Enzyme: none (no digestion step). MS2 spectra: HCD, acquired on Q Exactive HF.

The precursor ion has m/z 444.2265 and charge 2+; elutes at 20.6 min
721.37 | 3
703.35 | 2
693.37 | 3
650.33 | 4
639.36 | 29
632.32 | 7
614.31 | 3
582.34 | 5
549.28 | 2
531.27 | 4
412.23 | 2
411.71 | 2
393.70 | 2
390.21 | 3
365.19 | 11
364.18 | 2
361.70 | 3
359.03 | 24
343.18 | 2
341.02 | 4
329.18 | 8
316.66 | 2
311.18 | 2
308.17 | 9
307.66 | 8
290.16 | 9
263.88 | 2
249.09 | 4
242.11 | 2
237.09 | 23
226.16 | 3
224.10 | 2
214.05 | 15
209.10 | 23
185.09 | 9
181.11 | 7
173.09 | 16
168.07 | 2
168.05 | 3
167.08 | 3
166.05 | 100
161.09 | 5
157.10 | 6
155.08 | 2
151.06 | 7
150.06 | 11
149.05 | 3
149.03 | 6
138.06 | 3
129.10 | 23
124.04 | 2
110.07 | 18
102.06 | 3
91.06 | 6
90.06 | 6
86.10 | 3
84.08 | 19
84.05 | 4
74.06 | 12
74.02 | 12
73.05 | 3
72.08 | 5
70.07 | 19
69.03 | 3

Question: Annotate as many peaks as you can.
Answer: 90.06 (y1 +A), 161.09 (y2 +A), 329.18 (y4 +PA), 582.34 (y6 +PR), 639.36 (y7 +G), 393.70 (y8(2+) +M[Oxidation]), 249.09 (b2 +TM[Oxidation]), 364.18 (b7(2+)), 361.70 (y8-CH4SO(2+)), 185.09 (b2-CH4SO), 242.11 (b3-CH4SO), 74.06 (a1), 412.23 (precursor-CH4SO(2+)), 70.07 (immonium P)

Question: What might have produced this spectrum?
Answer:
#1 TM[Oxidation]GPRPAAA - near certain, 99%

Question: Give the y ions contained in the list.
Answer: y1, y2, y4, y6, y7 and y8.